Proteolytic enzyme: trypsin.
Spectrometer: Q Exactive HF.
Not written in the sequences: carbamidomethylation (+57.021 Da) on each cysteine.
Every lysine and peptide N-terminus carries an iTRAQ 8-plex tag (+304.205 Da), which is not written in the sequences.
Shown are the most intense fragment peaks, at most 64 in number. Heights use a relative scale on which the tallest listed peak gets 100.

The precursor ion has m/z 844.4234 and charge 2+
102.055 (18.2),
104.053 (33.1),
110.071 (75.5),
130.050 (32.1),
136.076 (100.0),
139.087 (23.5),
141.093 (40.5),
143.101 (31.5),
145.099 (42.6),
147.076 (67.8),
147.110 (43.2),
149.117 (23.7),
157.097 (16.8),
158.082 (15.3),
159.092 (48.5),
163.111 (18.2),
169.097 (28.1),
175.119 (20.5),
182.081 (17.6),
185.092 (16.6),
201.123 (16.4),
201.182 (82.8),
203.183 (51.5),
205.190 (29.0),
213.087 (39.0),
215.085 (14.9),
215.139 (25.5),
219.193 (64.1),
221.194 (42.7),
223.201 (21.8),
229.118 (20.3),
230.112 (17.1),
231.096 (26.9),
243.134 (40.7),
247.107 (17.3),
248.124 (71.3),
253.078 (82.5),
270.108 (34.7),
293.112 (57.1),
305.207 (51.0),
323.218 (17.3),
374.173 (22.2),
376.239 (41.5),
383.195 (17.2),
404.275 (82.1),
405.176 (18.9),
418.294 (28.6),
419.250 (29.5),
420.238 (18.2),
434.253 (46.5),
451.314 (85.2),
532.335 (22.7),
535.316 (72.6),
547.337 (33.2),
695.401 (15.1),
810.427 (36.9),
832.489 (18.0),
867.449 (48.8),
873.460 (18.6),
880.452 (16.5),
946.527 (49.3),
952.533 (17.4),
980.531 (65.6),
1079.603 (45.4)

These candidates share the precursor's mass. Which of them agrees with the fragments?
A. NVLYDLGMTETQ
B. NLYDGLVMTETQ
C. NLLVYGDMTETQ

B, sequence NLYDGLVMTETQ. b and y ions that find a matching peak: 4 for A, 9 for B and 5 for C.

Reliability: very high, 99%
Fragment assignments:
y1	147.076
y2	248.124
b1	419.250
b2	532.335
b3	695.401
b4	810.427
b5	867.449
b6	980.531
b7	1079.603
y1-NH3	130.050
y2-H2O	230.112
y2-NH3	231.096
a6	952.533
E immonium	102.055
M immonium	104.053
Y immonium	136.076